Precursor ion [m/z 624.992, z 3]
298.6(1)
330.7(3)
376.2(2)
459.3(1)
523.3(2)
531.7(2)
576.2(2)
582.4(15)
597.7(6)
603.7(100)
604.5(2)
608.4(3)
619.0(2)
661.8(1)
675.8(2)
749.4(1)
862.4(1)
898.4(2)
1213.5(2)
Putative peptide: (tmt)-M(ox)LSSAYISDHM(ox)K(tmt)
Match confidence: fairly confident
Chemical formula: C75[13C]8H135N17[15N]2O25S2
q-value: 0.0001
From protein: Myc-associated zinc finger protein (MAZ, P56270)
Protein's organism: Homo sapiens
Neutral mass: 1871.954 Da
Residues whose order the peaks leave open: M1-Y6, S8-D9
Peak identities:
376.2 y1 +K(tmt)
523.3 y2 +M(ox)
330.7 y3++ +H
862.4 y5 +SD
898.4 b6
1213.5 b9 +ISD
619.0 precursor-H2O+++

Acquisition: Species of origin: Homo sapiens. Experimental condition: run type: fraction series; strain: Jurkat; material: cells; health: T-cell acute lymphoblastic leukemia cell line; time: 4 hours; tmt channels: vehicle (DMSO) x3, ALV1 1 µM, ALV2 1 µM; fraction: 6. The peptides result from digestion with trypsin. Acquisition: CID on Orbitrap Fusion Lumos. Expect fragment mass errors of up to 0.5 m/z.